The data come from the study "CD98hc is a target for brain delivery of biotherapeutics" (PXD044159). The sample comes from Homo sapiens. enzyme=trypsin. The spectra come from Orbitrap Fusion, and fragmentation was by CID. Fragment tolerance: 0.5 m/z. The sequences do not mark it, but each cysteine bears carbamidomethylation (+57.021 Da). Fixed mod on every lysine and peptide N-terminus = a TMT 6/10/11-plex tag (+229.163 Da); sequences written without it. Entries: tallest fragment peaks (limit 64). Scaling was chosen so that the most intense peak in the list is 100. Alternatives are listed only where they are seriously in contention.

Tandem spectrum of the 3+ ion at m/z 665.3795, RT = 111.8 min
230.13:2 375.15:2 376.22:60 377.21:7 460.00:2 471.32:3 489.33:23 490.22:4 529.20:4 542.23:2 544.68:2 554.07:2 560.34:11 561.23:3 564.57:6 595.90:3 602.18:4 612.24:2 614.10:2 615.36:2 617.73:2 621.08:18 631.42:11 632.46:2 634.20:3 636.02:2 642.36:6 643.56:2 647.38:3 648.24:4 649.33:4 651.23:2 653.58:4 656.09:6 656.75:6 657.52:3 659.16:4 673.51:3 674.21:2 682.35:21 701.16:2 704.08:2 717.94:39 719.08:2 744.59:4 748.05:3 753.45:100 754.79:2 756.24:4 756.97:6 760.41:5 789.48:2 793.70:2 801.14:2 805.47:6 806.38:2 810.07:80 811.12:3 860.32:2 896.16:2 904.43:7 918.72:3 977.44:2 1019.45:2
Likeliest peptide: EAVLYVDSQEAALK (99%)
Molecular formula: C84[13C]8H150N18[15N]2O28
Monoisotopic mass: 1993.1138 Da
Backbone bonds with an ion: 9 of 13
Taxon: Homo sapiens
Observed mass: 1993.117 Da
Order not shown by the fragments: E1-V3, D7-Q9
Assigned peaks:
| m/z | ion |
|---|---|
| 376.22 | y1 |
| 489.33 | y2 |
| 560.34 | y3 |
| 631.42 | y4 |
| 760.41 | y5 |
| 529.20 | b3 |
| 642.36 | b4 |
| 805.47 | b5 |
| 904.43 | b6 |
| 682.35 | b10^2 |
| 717.94 | b11^2 |
| 753.45 | b12^2 |
| 810.07 | b13^2 |
| 471.32 | y2-H2O |
| 377.21 | y1 M+1 |
| 490.22 | y2 M+1 |
| 561.23 | y3 M+1 |
| 632.46 | y4 M+1 |
| 806.38 | b5 M+1 |